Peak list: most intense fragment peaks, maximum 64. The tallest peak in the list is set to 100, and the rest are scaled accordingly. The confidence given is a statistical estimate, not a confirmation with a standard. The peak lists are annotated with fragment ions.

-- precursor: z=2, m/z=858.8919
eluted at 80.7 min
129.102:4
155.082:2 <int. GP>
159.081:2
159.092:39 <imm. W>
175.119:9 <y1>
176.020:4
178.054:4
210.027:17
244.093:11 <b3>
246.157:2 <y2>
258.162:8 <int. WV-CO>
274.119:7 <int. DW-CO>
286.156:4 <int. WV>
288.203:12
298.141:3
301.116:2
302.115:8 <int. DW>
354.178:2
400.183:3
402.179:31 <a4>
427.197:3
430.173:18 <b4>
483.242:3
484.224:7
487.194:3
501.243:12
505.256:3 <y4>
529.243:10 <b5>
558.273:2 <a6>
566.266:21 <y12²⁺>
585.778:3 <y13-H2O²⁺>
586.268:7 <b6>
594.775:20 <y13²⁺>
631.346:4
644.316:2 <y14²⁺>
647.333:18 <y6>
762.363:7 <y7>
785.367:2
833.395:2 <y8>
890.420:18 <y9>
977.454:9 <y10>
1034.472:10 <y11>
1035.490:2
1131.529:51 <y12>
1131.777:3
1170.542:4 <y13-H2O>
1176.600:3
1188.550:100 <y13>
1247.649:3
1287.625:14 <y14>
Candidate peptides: {"GADWVGPGSGADAAMQAR": 0.99}
PTMs: none
Formula: C71H109N23O25S
Calculated monoisotopic mass: 1715.7686 Da
Error: +0.4 ppm
Share of listed intensity explained: 82%
Bond coverage: 13 of 17
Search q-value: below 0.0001
Measured neutral mass: 1715.769 Da

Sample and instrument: Enzyme used for proteolysis: trypsin. Instrument used: Q Exactive.